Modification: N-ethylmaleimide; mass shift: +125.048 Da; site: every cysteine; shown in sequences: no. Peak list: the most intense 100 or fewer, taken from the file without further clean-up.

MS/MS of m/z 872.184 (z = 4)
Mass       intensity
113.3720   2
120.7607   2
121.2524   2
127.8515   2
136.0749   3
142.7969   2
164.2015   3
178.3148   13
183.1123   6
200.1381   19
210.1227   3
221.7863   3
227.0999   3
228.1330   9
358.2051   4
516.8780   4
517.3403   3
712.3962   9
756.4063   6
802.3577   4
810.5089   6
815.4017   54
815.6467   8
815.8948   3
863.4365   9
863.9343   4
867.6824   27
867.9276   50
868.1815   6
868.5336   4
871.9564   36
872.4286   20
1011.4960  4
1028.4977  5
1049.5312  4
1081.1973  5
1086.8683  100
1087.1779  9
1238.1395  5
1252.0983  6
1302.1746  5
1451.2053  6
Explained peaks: y3+ = 358.2051, y7+ = 756.4063, y18++ = 1049.5312, y21++ = 1238.1395, y22++ = 1302.1746, y25+++ = 1011.4960, y27+++ = 1086.8683, y27++++ = 815.4017, b2+ = 228.1330, b2-H2O+ = 210.1227, a2+ = 200.1381, p-H2O++++ = 867.6824, p-NH3++++ = 867.9276, int(PE) = 227.0999, immonium Y = 136.0749, y27++++ isotope = 815.6467, y27++++ 2nd isotope = 815.8948, p-NH3++++ isotope = 868.1815
Possible sequences:
1. QVPEEYHQTYLLSHQSLEYLRDPLGMPNK (confidence 90%)
Matched intensity: 66%
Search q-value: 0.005
Taxon: Rhodotorula toruloides
Residues the ladder does not order: Q1-V2, P3-E4, E5-H7, T9-L11, L12-D22, P23-M26, P27-K29

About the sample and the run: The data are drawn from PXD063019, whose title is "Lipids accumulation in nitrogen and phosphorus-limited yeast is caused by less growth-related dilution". Species in the dataset: Yarrowia lipolytica and Rhodotorula toruloides. Conditions of this sample: strain: IFO0880; material: cells; method: label-free data-dependent acquisition, Orbitrap Fusion Lumos. Protein digestion was performed with trypsin. Precursor fragmentation: HCD.